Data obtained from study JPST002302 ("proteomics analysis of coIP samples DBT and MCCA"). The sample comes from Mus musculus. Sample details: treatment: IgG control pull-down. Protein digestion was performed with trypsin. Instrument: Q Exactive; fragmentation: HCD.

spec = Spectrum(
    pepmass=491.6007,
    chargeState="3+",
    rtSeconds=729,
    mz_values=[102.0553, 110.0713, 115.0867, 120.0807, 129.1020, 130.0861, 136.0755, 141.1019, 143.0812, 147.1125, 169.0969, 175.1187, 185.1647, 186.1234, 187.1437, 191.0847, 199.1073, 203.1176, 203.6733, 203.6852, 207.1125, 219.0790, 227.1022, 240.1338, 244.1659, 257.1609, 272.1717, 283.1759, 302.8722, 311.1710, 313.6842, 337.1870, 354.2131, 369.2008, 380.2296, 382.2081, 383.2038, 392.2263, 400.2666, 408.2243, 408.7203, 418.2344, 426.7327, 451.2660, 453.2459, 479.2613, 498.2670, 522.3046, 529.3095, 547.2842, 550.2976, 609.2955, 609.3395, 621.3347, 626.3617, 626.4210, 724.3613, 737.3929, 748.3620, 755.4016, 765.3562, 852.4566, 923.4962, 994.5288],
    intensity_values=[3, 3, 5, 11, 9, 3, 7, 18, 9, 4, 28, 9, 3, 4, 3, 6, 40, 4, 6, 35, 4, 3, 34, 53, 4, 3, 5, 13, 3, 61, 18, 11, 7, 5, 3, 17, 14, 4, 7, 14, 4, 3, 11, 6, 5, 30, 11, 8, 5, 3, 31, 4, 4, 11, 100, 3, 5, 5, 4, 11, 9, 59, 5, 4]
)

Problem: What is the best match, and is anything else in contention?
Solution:
  PAAAPAAAPEPERPK	confident

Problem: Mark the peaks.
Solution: {"E immonium": 102.0553, "internal-AA-CO": 115.0867, "y1-H2O": 129.1020, "y1-NH3": 130.0861, "a2": 141.1019, "internal-AA": 143.0812, "y1": 147.1125, "b2": 169.0969, "internal-PE-CO": 199.1073, "internal-PE": 227.1022, "b3": 240.1338, "y2": 244.1659, "a4": 283.1759, "b4": 311.1710, "y5^2+": 313.6842, "y6-H2O^2+": 369.2008, "a5": 380.2296, "internal-PER": 383.2038, "y3": 400.2666, "b5": 408.2243, "y7^2+": 426.7327, "a6": 451.2660, "y8-H2O^2+": 453.2459, "b6": 479.2613, "a7": 522.3046, "y4": 529.3095, "b7": 550.2976, "internal-PEPER": 609.2955, "y5-NH3": 609.3395, "b8": 621.3347, "y5": 626.3617, "y6-H2O": 737.3929, "y6": 755.4016, "y7": 852.4566, "y8": 923.4962, "y9": 994.5288}

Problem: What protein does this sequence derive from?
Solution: Myosin light chain 3 (Myl3, P09542), residues 28 to 42.

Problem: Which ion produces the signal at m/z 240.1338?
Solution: The peak at m/z 240.1338 comes from b3, that is, the first 3 residues (PAA), charge 1+.

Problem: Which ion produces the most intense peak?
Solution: The ion observed at m/z 626.3617 is y5. It represents the last 5 residues (PERPK), charge 1+.